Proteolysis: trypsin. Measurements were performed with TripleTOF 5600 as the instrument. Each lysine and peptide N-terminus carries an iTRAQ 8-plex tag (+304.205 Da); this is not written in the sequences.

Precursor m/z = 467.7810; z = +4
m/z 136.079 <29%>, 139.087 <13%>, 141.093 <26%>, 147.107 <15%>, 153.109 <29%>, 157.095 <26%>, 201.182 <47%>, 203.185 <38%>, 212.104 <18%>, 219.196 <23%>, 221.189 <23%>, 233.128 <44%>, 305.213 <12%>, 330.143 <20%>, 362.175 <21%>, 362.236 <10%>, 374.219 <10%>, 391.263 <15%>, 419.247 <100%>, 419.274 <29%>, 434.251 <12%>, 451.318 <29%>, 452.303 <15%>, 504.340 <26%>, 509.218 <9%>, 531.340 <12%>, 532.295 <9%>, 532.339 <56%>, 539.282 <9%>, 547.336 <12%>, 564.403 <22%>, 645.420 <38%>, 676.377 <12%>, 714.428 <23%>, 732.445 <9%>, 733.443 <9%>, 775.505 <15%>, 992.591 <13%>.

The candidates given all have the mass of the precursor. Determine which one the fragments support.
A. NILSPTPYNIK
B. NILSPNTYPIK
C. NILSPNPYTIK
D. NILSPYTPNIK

Option D: NILSPYTPNIK.

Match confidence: confident, 99%
Matched peaks: 305.21 -> tag ion, 362.18 -> int(PYT), 391.26 -> a1, 419.25 -> b1, 451.32 -> y1, 504.34 -> a2, 532.34 -> b2, 564.40 -> y2, 645.42 -> b3, 714.43 -> b4-H2O, 732.45 -> b4, 775.51 -> y4, 992.59 -> b6